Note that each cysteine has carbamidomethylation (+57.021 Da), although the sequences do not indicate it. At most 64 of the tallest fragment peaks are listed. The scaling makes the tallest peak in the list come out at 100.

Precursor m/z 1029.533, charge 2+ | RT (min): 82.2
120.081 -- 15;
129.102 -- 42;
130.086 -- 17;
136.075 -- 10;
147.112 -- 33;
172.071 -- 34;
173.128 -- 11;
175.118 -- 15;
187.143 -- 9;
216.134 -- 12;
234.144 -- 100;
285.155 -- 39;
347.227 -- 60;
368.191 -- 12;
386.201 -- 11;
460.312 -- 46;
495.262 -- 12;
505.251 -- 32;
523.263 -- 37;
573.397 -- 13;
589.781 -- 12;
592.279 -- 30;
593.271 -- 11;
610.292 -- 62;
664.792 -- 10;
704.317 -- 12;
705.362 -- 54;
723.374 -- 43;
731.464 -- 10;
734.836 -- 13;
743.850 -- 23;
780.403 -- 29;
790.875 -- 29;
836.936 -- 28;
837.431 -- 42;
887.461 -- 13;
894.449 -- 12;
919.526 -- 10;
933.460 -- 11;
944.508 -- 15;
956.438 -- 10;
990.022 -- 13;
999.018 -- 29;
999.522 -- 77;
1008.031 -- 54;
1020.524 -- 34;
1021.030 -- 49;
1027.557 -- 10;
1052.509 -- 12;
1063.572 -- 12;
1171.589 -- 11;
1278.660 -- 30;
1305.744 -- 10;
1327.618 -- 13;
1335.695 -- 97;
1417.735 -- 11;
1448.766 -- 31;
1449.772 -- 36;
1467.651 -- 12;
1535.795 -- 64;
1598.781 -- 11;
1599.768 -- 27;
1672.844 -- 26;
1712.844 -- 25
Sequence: (carb)-QLTHSLGGGTGSGMGTLLLSK (0.50); else (carb)-QLTHSLGGGTGSGMGTLLISK (0.50)
Neutral mass: 2057.051 Da
Marked peaks, assuming the first:
y1-H2O	129.102
y1-NH3	130.086
y1	147.112
b1	172.071
y2-H2O	216.134
y2	234.144
b2	285.155
y3	347.227
b3-H2O	368.191
b3	386.201
y4	460.312
y10-NH3^2	495.262
b4-H2O	505.251
b4	523.263
y5	573.397
b13-H2O^2	589.781
b5-H2O	592.279
b5-NH3	593.271
b5	610.292
b6-H2O	705.362
b6	723.374
y7	731.464
b16-NH3^2	734.836
b7	780.403
b17-H2O^2	790.875
y18^2	836.936
b8	837.431
y19^2	887.461
b9	894.449
y9	919.526
p-H2O^2	1020.524
p-NH3^2	1021.030
b11	1052.509
y11	1063.572
y14	1278.660
b14	1327.618
y15	1335.695
y16	1448.766
y16 isotope	1449.772
b16-H2O	1467.651
y17	1535.795
b17	1598.781
y18	1672.844

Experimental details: The sample material stems from Homo sapiens. Precursors were fragmented using HCD.